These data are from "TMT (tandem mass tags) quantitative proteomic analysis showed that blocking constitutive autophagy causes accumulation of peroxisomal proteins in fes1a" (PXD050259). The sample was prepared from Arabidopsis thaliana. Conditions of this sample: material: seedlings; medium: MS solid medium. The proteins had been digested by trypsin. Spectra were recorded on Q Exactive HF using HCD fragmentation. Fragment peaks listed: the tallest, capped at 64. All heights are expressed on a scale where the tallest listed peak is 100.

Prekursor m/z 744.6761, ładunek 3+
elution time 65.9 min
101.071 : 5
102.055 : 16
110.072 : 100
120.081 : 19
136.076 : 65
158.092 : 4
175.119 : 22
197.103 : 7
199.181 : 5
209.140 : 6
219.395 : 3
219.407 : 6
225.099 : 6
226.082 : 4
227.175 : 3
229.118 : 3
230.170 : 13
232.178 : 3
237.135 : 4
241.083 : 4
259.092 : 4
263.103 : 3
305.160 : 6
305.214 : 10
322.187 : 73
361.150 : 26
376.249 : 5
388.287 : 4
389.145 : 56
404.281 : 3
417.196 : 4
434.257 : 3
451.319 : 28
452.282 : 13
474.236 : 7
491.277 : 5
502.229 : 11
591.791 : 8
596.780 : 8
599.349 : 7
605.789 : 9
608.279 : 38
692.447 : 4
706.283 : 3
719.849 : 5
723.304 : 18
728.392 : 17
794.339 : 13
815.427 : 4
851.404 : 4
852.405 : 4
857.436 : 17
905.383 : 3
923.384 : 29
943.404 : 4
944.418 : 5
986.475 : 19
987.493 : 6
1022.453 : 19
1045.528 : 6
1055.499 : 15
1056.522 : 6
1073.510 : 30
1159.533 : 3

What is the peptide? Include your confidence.
[TMTpro]-FFEEESHVEAN[Deamidated]GNDFR
Confidence: 0.99

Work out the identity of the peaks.
175.12: y1, 322.19: y2, 608.28: y5, 723.30: y6, 794.34: y7, 923.38: y8, 1022.45: y9, 452.28: b1, 599.35: b2, 728.39: b3, 857.44: b4, 986.48: b5, 1073.51: b6, 605.79: b7(2+), 719.85: b9(2+), 158.09: y1-NH3, 305.16: y2-NH3, 706.28: y6-NH3, 1055.50: b6-H2O, 596.78: b7-H2O(2+), 197.10: SH-CO internal, 209.14: HV-CO internal, 225.10: SH internal, 229.12: VE internal, 237.14: HV internal, 241.08: EE-H2O internal, 259.09: EE internal, 263.10: DF internal, 102.06: immonium E, 110.07: immonium H, 120.08: immonium F, 305.21: intact tag

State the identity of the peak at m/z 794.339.
The annotation at m/z 794.339 is y7, which stands for the last 7 residues (ANGNDFR), charge 1+.

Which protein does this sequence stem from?
Trans-cinnamate 4-monooxygenase (CYP73A5, P92994), residues 421 to 436; the same sequence is also encoded elsewhere (other genes: 3).

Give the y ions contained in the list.
y1, y2, y5, y6, y7, y8 and y9.